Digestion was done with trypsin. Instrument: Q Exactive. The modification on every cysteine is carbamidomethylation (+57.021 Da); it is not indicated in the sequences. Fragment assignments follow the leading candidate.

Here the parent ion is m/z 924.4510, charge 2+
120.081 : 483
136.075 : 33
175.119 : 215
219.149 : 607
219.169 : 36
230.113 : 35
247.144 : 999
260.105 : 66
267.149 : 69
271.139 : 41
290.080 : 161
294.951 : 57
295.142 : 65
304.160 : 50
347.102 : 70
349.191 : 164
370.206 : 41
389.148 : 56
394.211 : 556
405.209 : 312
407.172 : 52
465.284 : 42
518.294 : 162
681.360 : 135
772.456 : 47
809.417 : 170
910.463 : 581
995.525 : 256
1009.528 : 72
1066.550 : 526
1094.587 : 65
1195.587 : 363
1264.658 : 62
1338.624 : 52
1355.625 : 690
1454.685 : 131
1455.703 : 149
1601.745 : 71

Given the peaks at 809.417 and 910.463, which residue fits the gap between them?
Taking the difference yields 101.046, in agreement with threonine (T), residue mass 101.048.

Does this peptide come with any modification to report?
No, none.

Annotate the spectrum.
175.119 (y_1 +R), 304.160 (y_2 +E), 405.209 (y_3 +T), 518.294 (y_4 +L), 681.360 (y_5 +Y), 809.417 (y_6 +Q), 910.463 (y_7 +T), 1009.528 (y_8 +V), 1066.550 (y_9 +G), 1195.587 (y_10 +E), 1355.625 (y_11 +C), 1454.685 (y_12 +V), 1601.745 (y_13 +F), 247.144 (b_2 +VF), 394.211 (b_3 +F), 219.149 (a_2), 230.113 (internal-TQ), 260.105 (internal-VC), 267.149 (internal-FF-CO), 290.080 (internal-CE), 295.142 (internal-FF), 347.102 (internal-CEG), 389.148 (internal-VCE), 407.172 (internal-FVC), 120.081 (imm. F), 136.075 (imm. Y), 1455.703 (y_12 13C)

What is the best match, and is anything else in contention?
{"VFFVCEGVTQYLTER": "99%"}

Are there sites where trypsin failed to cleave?
None present.

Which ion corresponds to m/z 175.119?
mz=175.119; ion=y_1; description=the last residue (R), charge 1+